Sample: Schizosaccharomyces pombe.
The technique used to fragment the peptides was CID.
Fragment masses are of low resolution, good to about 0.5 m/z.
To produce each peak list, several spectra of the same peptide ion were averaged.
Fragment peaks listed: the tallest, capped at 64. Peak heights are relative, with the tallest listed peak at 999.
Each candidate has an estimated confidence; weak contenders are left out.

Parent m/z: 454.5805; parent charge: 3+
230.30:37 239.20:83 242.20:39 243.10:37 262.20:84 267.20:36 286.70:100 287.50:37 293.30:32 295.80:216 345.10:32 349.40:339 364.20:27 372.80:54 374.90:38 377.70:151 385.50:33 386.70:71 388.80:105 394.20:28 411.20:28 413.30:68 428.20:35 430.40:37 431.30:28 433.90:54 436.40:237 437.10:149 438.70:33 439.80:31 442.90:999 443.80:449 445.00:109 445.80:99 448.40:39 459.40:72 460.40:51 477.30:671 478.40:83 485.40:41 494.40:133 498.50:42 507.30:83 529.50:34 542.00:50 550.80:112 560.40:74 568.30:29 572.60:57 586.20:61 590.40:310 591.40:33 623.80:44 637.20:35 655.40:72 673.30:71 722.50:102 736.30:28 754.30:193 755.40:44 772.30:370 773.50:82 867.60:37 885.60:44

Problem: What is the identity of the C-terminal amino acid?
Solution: R (arginine).

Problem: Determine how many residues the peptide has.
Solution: Residue count: 12.

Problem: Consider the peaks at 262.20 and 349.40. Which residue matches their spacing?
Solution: The difference is 87.20, which corresponds to serine (S), residue mass 87.03.

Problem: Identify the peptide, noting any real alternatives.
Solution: IEELTSVIQSSR
Certainty: almost certain

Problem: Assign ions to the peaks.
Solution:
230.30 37 none
239.20 83 y4 2+
242.20 39 none
243.10 37 none
262.20 84 y2
267.20 36 none
286.70 100 none
287.50 37 none
293.30 32 none
295.80 216 y5 2+
345.10 32 none
349.40 339 y3
364.20 27 none
372.80 54 none
374.90 38 none
377.70 151 b7-H2O 2+
385.50 33 none
386.70 71 none
388.80 105 y7 2+
394.20 28 none
411.20 28 none
413.30 68 none
428.20 35 none
430.40 37 none
431.30 28 none
433.90 54 none
436.40 237 none
437.10 149 none
438.70 33 none
439.80 31 none
442.90 999 none
443.80 449 none
445.00 109 none
445.80 99 none
448.40 39 none
459.40 72 none
460.40 51 none
477.30 671 y4
478.40 83 y4 isotope
485.40 41 b4
494.40 133 none
498.50 42 none
507.30 83 b9 2+
529.50 34 none
542.00 50 none
550.80 112 b10 2+
560.40 74 y10 2+
568.30 29 b5-H2O
572.60 57 none
586.20 61 none
590.40 310 y5
591.40 33 y5 isotope
623.80 44 none
637.20 35 none
655.40 72 b6-H2O
673.30 71 b6
722.50 102 none
736.30 28 none
754.30 193 none
755.40 44 none
772.30 370 none
773.50 82 none
867.60 37 none
885.60 44 b8